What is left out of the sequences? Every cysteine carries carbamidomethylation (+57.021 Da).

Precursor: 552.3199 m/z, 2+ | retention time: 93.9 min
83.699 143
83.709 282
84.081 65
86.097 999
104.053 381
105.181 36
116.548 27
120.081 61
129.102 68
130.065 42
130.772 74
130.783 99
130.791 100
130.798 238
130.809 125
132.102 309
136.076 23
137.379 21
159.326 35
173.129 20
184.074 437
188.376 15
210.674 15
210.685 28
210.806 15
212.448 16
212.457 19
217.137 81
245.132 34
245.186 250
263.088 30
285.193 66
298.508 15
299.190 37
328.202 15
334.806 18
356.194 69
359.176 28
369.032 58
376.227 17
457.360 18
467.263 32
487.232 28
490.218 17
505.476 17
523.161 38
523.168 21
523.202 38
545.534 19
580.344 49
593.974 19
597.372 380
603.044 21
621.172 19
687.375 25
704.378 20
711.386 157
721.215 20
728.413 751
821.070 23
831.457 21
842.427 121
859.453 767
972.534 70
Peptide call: KLQNIMMLL
Confidence: confident
Modified residues: none | Molecular formula: C49H90N12O12S2 | Share of listed intensity explained: 66% | Backbone bonds with an ion: 4 of 8 | Protein's organism: Homo sapiens | Observed mass: 1102.625 Da | Residues whose order the peaks leave open: K1-I5
Annotation:
- L/I immonium, 86.097
- b7+, 859.453
- b6+, 728.413
- M immonium, 104.053
- b5+, 597.372
- y1+, 132.102
- y2+, 245.186
- b6-NH3+, 711.386
- b7-NH3+, 842.427
- int(IM-CO), 217.137
- b8+, 972.534
- b6-NH3++, 356.194
- K-NH3 immonium, 84.081
- b5-NH3+, 580.344
- b5++, 299.190
- int(IM), 245.132
- b4-NH3+, 467.263
- int(MM), 263.088
- int(QNIM), 487.232
- int(NIM), 359.176
- a7+, 831.457
- int(NIMM), 490.218
- y3+, 376.227

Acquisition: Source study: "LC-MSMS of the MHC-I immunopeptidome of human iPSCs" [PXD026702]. The sample analysed here came from Homo sapiens. Conditions of this sample: strain: Fibro-iPSC; material: cells; treatment: interferon gamma; dose: 40 ng/mL; time: 72 hours; extract: MHC class I immunoprecipitation (W6/32). Proteolytic digestion was not part of the sample preparation. The peptides were measured on Q Exactive HF.